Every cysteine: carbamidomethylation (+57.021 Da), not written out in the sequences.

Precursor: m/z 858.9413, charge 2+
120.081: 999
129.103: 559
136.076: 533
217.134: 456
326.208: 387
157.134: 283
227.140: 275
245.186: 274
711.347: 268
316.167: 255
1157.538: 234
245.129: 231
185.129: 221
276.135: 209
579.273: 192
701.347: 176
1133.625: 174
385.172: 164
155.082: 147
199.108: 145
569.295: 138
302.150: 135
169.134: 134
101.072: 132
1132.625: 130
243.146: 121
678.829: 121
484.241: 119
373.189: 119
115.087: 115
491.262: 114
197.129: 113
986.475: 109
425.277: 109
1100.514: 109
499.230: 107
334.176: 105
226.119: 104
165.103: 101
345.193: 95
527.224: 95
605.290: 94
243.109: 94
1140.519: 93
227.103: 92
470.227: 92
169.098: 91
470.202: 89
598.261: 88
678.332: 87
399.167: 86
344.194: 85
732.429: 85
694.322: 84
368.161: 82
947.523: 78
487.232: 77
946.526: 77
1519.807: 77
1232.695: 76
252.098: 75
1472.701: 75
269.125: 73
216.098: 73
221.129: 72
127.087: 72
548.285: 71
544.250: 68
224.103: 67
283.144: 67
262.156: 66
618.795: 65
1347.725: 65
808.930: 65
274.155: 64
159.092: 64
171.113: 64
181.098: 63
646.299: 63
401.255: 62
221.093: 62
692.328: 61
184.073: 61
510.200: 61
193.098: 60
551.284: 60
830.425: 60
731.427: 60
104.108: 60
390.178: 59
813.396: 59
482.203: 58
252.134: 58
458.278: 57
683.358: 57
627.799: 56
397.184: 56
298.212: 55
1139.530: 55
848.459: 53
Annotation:
  245.186 y2
  243.146 b2
  344.194 b3
  491.262 b4
  548.285 b5
  711.347 b6
  986.475 b8
  1100.514 b9
  1157.538 b10
  579.273 b10^2+
  627.799 b11^2+
  1472.701 b13
  298.212 y3-18
  226.119 b2-17
  694.322 b6-17
  1139.530 b10-18
  1140.519 b10-17
  618.795 b11-18^2+
  692.328 b12-18^2+
  269.125 int. NGP
  302.150 int. GPF
  316.167 int. PFA
  368.161 int. FGY
  373.189 int. GPFA
  390.178 int. FQN
  397.184 int. QNGP
  101.072 immonium Q
  120.081 immonium F
  136.076 immonium Y
Likeliest peptide: KNTFGYFQNGPFAIL (very high, 99%)
Formula: C83H117N19O21
Calculated mass: 1715.8671 Da
Error: +0.5 ppm
Matched intensity: 37%
Bonds covered: 10 of 14
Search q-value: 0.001
Order not fixed by the main ion series: K1-N2, F7-Q8, F12-A13

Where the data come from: The sample was sourced from Macrostomum lignano. Peptides were generated by digestion with Lys-N. Which instrument and fragmentation? Q Exactive and HCD.